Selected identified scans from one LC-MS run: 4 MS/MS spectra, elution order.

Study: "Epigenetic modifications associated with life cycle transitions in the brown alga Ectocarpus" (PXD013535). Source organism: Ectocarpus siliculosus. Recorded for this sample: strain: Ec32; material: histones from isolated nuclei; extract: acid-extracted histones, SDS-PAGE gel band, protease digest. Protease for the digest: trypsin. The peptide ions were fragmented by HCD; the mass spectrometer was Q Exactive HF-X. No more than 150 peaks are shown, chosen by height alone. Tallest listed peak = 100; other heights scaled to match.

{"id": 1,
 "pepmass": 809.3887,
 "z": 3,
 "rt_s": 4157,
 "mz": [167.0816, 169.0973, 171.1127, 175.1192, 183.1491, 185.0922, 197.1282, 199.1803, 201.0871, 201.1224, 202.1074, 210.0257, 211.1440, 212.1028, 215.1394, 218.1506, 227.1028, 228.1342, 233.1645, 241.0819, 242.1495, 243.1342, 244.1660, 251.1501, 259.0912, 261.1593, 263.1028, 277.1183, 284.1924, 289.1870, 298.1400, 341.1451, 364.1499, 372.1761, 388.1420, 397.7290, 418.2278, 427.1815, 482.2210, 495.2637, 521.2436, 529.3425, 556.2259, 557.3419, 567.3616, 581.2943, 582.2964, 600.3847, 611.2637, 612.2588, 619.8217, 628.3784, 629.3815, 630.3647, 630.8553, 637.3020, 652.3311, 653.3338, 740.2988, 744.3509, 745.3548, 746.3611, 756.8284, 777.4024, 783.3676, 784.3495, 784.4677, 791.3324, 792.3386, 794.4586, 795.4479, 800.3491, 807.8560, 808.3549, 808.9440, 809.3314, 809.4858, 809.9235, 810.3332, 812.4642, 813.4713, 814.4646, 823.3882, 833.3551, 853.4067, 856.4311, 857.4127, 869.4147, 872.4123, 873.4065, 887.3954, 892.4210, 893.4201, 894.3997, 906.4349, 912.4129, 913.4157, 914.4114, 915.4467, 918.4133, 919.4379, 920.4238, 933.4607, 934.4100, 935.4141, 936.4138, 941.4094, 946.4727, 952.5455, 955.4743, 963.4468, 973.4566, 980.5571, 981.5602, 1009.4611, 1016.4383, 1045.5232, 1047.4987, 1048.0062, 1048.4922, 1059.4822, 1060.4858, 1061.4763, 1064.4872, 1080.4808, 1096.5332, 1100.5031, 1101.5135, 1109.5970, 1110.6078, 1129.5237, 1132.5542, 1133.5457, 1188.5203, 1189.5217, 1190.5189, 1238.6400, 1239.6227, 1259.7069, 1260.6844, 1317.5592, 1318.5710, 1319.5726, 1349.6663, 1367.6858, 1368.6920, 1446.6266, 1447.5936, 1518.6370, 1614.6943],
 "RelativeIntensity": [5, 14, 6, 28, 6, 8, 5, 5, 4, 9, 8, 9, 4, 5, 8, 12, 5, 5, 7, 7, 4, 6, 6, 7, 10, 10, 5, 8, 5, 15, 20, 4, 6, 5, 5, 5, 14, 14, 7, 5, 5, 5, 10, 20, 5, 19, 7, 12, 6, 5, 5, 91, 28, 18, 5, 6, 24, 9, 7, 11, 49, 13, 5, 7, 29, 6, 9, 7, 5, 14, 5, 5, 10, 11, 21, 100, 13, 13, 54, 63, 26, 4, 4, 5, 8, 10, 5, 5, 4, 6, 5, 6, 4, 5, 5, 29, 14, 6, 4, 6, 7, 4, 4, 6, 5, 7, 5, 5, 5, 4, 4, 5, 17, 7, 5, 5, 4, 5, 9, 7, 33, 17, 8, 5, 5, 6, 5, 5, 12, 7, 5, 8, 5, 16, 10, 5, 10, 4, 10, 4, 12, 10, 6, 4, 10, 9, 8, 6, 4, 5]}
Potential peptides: {"RVTSLAPSPAEEEFEMAYEAAK": "99%"}
Theoretical neutral mass: 2425.1471 Da
Measured neutral mass: 2425.144 Da
Assigned peaks: 167.0816 [internal PS-H2O], 169.0973 [internal AP], 185.0922 [internal PS], 201.0871 [internal AE], 201.1224 [y2-NH3], 218.1506 [y2], 241.0819 [internal EE-H2O], 259.0912 [internal EE], 277.1183 [internal EF], 289.1870 [y3], 298.1400 [internal PAE], 364.1499 [internal AYE], 397.7290 [b8-H2O²⁺], 418.2278 [y4], 427.1815 [internal PAEE], 521.2436 [y9-H2O²⁺], 529.3425 [a5], 556.2259 [internal PAEEE], 557.3419 [b5], 581.2943 [y5], 582.2964 [y5 iso1], 600.3847 [a6], 611.2637 [internal PSPAEE], 619.8217 [b12²⁺], 628.3784 [b6], 629.3815 [b6 iso1], 652.3311 [y6], 653.3338 [y6 iso1], 783.3676 [y7], 784.4677 [a8], 794.4586 [b8-H2O], 812.4642 [b8], 813.4713 [b8 iso1], 894.3997 [y8-H2O], 912.4129 [y8], 913.4157 [y8 iso1], 914.4114 [y8 iso2], 980.5571 [b10], 981.5602 [b10 iso1], 1059.4822 [y9], 1060.4858 [y9 iso1], 1109.5970 [b11], 1110.6078 [b11 iso1], 1188.5203 [y10], 1189.5217 [y10 iso1], 1190.5189 [y10 iso2], 1238.6400 [b12], 1317.5592 [y11], 1318.5710 [y11 iso1], 1319.5726 [y11 iso2], 1349.6663 [b13-H2O], 1367.6858 [b13], 1368.6920 [b13 iso1], 1446.6266 [y12], 1614.6943 [y14]

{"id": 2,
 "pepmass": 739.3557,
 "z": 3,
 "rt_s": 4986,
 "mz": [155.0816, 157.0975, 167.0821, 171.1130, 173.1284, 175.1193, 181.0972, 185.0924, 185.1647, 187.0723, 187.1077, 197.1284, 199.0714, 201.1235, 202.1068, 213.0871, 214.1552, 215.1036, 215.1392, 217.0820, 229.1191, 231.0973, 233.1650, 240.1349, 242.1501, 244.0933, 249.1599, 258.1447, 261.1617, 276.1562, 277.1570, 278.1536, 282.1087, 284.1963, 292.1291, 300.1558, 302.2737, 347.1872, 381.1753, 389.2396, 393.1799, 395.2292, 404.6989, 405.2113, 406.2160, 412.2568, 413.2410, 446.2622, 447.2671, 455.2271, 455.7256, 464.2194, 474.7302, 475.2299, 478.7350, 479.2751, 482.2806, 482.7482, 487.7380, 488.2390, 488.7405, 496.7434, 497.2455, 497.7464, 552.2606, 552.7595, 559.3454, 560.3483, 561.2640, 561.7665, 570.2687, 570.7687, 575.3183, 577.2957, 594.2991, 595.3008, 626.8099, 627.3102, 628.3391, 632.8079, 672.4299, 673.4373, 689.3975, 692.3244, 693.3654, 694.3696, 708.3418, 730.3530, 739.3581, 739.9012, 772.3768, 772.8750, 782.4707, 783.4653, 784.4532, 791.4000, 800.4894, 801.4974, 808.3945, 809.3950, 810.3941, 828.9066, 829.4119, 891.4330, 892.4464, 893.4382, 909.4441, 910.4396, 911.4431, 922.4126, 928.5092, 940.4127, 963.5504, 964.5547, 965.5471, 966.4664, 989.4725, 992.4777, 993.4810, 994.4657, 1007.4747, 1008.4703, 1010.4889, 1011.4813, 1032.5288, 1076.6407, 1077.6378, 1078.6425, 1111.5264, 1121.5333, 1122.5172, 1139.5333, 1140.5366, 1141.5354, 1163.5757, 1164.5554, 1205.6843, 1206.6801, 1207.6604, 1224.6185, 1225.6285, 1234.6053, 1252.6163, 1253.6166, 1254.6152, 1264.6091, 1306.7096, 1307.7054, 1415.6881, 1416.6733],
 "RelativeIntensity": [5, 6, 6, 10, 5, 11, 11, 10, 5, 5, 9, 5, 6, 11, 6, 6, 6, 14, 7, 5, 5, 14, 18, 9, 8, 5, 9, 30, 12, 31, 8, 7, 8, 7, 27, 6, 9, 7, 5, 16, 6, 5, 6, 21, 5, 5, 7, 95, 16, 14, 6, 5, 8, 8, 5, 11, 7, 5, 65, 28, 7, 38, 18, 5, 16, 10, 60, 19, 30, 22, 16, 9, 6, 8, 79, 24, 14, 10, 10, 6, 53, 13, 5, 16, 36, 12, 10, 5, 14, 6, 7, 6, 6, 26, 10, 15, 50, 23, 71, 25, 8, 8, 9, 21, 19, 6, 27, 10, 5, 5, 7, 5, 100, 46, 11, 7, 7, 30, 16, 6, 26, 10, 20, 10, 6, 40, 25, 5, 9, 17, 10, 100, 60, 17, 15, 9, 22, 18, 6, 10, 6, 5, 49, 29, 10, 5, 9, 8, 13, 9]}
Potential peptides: {"FLSSVSM(ox)DGIGVDTVDLADMK": "90%"}
Theoretical neutral mass: 2215.0388 Da
Measured neutral mass: 2215.045 Da
Assigned peaks: 233.1650 [a2], 261.1617 [b2], 278.1536 [y2], 393.1799 [y3], 464.2194 [y4], 577.2957 [y5], 692.3244 [y6], 739.3581 [precursor³⁺], 791.4000 [y7], 891.4330 [y17²⁺], 922.4126 [b9-H2O], 940.4127 [b9], 989.4725 [y9-H2O], 1007.4747 [y9], 1008.4703 [y9 iso1], 1163.5757 [y11]
Another precursor seems to contribute: RGPPADVDTTELYQILGIEK, 3+, precursor 739.06. Ions: 276.1562 [y2], 389.2396 [y3], 446.2622 [y4], 479.2751 [b5], 559.3454 [y5], 594.2991 [b6], 672.4299 [y6], 800.4894 [y7], 808.3945 [b8], 909.4441 [b9], 963.5504 [y8], 1010.4889 [b10], 1076.6407 [y9], 1139.5333 [b11], 1205.6843 [y10], 1252.6163 [b12], 1415.6881 [b13]

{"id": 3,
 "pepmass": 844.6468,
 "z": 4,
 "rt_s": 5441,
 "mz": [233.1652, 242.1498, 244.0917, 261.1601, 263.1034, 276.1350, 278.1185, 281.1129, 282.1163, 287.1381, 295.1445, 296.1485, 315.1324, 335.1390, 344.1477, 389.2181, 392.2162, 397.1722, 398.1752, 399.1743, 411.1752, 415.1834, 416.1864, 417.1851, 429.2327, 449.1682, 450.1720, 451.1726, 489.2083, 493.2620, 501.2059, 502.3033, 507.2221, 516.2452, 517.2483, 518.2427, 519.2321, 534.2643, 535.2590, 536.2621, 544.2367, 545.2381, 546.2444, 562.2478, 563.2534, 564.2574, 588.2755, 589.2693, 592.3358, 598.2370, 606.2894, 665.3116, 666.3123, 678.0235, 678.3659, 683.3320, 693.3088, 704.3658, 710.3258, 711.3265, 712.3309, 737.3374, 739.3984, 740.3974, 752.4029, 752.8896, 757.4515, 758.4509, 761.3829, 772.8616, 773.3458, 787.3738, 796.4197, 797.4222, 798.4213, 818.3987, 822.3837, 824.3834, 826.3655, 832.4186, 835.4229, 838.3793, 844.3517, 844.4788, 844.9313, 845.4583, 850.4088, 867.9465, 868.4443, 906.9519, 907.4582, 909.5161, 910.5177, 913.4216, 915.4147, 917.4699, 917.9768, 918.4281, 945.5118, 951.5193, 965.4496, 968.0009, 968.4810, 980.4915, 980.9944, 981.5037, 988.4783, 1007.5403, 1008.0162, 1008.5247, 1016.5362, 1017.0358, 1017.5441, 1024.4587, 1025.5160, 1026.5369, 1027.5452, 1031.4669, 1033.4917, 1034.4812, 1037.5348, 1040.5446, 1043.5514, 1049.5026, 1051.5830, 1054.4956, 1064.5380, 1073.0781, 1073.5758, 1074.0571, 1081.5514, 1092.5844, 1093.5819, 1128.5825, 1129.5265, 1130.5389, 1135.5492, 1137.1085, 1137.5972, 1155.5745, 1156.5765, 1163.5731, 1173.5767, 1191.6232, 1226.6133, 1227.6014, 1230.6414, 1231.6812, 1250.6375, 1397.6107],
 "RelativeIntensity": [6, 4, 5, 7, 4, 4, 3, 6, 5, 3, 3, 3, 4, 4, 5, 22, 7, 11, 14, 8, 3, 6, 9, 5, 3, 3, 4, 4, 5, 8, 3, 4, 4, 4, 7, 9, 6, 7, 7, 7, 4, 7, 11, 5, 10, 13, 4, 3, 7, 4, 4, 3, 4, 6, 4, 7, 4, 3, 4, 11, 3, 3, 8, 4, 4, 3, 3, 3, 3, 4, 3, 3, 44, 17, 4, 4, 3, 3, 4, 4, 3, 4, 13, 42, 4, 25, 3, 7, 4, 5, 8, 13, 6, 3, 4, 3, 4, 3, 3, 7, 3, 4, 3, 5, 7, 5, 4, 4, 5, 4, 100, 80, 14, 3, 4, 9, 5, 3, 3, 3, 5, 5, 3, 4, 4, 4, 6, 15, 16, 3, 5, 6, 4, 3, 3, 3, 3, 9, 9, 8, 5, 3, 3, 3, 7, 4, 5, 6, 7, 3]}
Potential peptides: {"GYNTAVTGDDGVERDTAINEAADMLGFVTSGTK": "90%"}
Theoretical neutral mass: 3374.5572 Da
Measured neutral mass: 3374.558 Da
Assigned peaks: 335.1390 [b3], 392.2162 [y4], 489.2083 [b5-H2O], 493.2620 [y5], 507.2221 [b5], 588.2755 [b6-H2O], 589.2693 [b6-NH3], 592.3358 [y6], 606.2894 [b6], 739.3984 [y7], 740.3974 [y7 iso1], 796.4197 [y8], 797.4222 [y8 iso1], 798.4213 [y8 iso2], 818.3987 [y16-H2O²⁺], 826.3655 [b16²⁺], 909.5161 [y9], 910.5177 [y9 iso1], 918.4281 [b18²⁺], 1031.4669 [b20-NH3²⁺], 1040.5446 [y10], 1155.5745 [y11], 1156.5765 [y11 iso1], 1226.6133 [y12]
Another precursor seems to contribute: LAGPGTVFLQGLPFDR, 2+, precursor 844.46. Ions: 242.1498 [b3], 534.2643 [y4], 945.5118 [y8], 1092.5844 [y9]

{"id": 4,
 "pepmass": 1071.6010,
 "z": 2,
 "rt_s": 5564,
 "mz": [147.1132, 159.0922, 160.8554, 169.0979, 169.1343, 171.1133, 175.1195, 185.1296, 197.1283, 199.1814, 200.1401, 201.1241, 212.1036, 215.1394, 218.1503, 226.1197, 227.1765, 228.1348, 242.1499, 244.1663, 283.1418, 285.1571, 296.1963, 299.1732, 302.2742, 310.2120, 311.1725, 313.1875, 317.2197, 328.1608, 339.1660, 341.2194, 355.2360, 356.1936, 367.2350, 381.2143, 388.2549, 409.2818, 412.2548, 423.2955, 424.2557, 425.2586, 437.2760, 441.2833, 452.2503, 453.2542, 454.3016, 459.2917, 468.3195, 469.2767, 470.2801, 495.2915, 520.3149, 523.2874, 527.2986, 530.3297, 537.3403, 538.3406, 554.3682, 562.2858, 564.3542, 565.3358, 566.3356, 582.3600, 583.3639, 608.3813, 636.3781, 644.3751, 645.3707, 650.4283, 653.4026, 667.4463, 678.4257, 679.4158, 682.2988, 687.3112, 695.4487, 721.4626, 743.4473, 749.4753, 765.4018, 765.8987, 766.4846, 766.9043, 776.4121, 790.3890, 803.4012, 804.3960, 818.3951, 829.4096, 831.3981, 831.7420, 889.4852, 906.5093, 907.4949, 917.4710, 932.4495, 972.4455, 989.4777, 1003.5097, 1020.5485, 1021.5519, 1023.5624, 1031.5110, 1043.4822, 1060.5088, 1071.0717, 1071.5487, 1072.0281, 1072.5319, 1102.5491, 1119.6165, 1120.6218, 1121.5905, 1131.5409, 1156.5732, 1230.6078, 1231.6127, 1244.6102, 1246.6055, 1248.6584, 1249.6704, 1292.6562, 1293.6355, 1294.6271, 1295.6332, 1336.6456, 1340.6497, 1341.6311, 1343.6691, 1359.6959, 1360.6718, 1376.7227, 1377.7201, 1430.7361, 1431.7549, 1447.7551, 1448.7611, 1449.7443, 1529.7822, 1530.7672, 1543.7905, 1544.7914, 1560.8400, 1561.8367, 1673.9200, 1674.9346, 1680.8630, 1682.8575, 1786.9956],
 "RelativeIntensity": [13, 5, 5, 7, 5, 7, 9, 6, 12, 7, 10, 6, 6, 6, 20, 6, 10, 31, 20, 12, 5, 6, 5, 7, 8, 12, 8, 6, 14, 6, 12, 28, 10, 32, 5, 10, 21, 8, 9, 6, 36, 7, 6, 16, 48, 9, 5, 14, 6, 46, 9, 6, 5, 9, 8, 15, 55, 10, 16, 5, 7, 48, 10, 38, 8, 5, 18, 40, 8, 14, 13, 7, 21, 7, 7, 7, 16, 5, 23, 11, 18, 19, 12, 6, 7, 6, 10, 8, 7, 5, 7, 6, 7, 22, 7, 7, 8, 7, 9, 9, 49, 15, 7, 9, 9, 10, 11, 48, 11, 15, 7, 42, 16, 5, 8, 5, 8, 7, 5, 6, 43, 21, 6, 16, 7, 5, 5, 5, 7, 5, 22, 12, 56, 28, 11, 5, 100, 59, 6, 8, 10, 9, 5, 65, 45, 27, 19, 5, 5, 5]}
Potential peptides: {"GALNLLLAQEVNYVNAAAVAK": "99%"}
Theoretical neutral mass: 2141.1845 Da
Measured neutral mass: 2141.187 Da
Assigned peaks: 147.1132 [y1], 171.1133 [internal AV], 185.1296 [internal AL], 199.1814 [internal LL-CO], 200.1401 [y2-H2O], 201.1241 [y2-NH3], 218.1503 [y2], 227.1765 [internal LL], 228.1348 [internal LN], 242.1499 [b3], 285.1571 [internal VNA], 299.1732 [internal ALN], 313.1875 [internal LAQ], 317.2197 [y3], 328.1608 [internal NAAA], 339.1660 [b4-NH3], 341.2194 [internal LNL], 356.1936 [b4], 388.2549 [y4], 412.2548 [internal ALNL], 441.2833 [a5], 452.2503 [b5-NH3], 453.2542 [b5-NH3 iso1], 454.3016 [internal LNLL], 459.2917 [y5], 469.2767 [b5], 470.2801 [b5 iso1], 530.3297 [y6], 554.3682 [a6], 564.3542 [b6-H2O], 565.3358 [b6-NH3], 566.3356 [b6-NH3 iso1], 582.3600 [b6], 583.3639 [b6 iso1], 644.3751 [y7], 667.4463 [a7], 678.4257 [b7-NH3], 695.4487 [b7], 743.4473 [y8], 766.4846 [b8], 889.4852 [y9-NH3], 906.5093 [y9], 1020.5485 [y10], 1021.5519 [y10 iso1], 1119.6165 [y11], 1120.6218 [y11 iso1], 1248.6584 [y12], 1249.6704 [y12 iso1], 1359.6959 [y13-NH3], 1376.7227 [y13], 1377.7201 [y13 iso1], 1430.7361 [y14-NH3], 1447.7551 [y14], 1448.7611 [y14 iso1], 1560.8400 [y15], 1561.8367 [y15 iso1], 1673.9200 [y16], 1674.9346 [y16 iso1], 1786.9956 [y17]